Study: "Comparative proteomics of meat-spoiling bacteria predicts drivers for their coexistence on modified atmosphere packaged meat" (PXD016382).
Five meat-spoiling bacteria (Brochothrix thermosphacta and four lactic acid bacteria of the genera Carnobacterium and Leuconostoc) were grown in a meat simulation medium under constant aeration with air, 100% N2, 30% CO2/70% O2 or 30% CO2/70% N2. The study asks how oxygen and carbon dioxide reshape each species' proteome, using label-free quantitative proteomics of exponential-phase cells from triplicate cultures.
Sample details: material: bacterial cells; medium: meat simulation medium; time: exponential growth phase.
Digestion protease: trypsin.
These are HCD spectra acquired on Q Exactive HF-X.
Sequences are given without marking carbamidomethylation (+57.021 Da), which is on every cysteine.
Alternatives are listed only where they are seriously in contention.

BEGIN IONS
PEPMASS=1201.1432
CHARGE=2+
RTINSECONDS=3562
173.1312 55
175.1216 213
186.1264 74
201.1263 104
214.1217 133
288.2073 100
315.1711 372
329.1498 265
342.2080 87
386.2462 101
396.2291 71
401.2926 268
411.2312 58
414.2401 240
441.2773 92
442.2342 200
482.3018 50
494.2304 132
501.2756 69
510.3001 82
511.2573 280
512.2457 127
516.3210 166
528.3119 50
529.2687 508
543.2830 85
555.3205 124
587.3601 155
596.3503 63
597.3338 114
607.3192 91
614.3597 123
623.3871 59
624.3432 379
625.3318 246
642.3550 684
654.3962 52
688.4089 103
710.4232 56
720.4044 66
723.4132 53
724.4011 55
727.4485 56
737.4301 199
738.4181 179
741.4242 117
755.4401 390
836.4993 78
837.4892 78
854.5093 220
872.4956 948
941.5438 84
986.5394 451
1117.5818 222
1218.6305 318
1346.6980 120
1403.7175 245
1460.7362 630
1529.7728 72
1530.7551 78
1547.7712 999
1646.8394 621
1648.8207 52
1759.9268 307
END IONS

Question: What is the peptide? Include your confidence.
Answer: SLNVDIIVSGGQTMNPSTADLLR - high

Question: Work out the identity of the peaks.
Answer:
a2: 173.13
y1: 175.12
int NV-CO: 186.13
b2: 201.13
int NV: 214.12
y2: 288.21
b3: 315.17
int NVD: 329.15
int DII: 342.21
a4: 386.25
b4-H2O: 396.23
y3: 401.29
b4: 414.24
int VDII: 441.28
int LNVD: 442.23
a5: 501.28
b5-H2O: 511.26
b5-NH3: 512.25
y4: 516.32
b5: 529.27
y5: 587.36
a6: 614.36
b6-H2O: 624.34
b6-NH3: 625.33
b6: 642.36
y6: 688.41
a7: 727.45
b7-H2O: 737.43
b7-NH3: 738.42
b7: 755.44
b8-H2O: 836.50
b8-NH3: 837.49
b8: 854.51
y8: 872.50
b9: 941.54
y9: 986.54
y10: 1117.58
y11: 1218.63
y12: 1346.70
y13: 1403.72
y14: 1460.74
b15: 1529.77
y15-NH3: 1530.76
y15: 1547.77
y16: 1646.84
y17: 1759.93

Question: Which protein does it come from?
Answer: Putative enzyme structurally related to dihydroxyacetone/glyceraldehyde kinase (yloV, A0A2X0SGJ7, Brochothrix thermosphacta), residues 352 to 374 (shared; other genes: 1).